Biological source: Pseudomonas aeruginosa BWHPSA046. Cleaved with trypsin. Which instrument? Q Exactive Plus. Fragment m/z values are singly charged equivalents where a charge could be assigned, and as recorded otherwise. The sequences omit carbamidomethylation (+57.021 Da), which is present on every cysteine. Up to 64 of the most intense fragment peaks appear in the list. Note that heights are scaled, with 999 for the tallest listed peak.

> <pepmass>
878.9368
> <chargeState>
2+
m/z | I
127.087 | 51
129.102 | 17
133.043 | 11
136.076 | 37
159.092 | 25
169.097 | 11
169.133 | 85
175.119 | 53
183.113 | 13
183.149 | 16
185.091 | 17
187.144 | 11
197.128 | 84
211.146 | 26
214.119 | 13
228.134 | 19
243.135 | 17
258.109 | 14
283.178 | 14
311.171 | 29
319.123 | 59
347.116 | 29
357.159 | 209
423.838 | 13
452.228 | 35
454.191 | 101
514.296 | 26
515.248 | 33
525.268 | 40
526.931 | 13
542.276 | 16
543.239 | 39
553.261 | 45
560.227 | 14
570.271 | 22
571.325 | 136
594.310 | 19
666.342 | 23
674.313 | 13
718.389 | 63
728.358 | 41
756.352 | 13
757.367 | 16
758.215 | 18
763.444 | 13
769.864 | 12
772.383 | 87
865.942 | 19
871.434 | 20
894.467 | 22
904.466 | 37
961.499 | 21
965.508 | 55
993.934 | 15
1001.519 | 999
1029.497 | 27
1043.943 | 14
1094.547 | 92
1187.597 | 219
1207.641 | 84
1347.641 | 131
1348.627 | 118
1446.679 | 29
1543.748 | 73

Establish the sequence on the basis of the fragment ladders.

Precursor m/z 878.9368 at 2+ works out to 1755.859 Da neutral mass.

Reading from the C-terminal end, the y series starts at water plus a proton (19.018):
y1 175.119: +156.101 = R
y 514.296: +339.177 = a gap, left open
y 571.325: +57.029 = G
y 718.389: +147.064 = F
y 904.466: +186.077 = W
y 1001.519: +97.053 = P
y 1187.597: +186.078 = W
y 1347.641: +160.044 = C(+57.02)
y 1543.748: +196.107 = a gap (could be P + V, in either order)
From the last y ion to the intact peptide (MH+): 213.12 = a gap (could be G + R, or N + V, in either order)

b series | from N-terminus | start H+ (1.007):
b 214.119: +213.112 = a gap (could be G + R, or N + V, in either order)
b 311.171: +97.052 = P
b 570.271: +259.100 = a gap (could be C(+57.02) + V, or M + Q, in either order)
b 756.352: +186.081 = W

Across the two ladders, b 311.171 to the complement of y 1347.641: 99.06 = V

Combined: [213.112 Da]PVCWPWFG[339.177 Da]R. These steps give only the mass of each gap.

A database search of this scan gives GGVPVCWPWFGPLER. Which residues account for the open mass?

- GGV: calculated 213.111, observed 213.112
- PLE: calculated 339.179, observed 339.177
The whole peptide comes to 1755.856 Da, against 1755.859 measured.

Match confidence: near certain
Peak identities: 1001.519 is y8, 1187.597 is y9, 357.159 is int. PVC, 571.325 is y5, 1347.641 is y10, 772.383 is y12 2+, 169.133 is int. VP-CO, 197.128 is int. VP, 1543.748 is y12, 718.389 is y6, 319.123 is int. CW-CO, 175.119 is y1, 728.358 is a7, 543.239 is int. PVCW, 904.466 is y7, 347.116 is int. CW, 311.171 is b4, 1446.679 is y11, 514.296 is y4, 211.146 is int. PL, 159.092 is Imm-W, 570.271 is b6, 594.310 is y9 2+, 243.135 is int. LE, 542.276 is a6, 183.149 is int. PL-CO, 283.178 is a4, 756.352 is b7, 214.119 is b3, 674.313 is y10 2+, 133.043 is Imm-C(cam)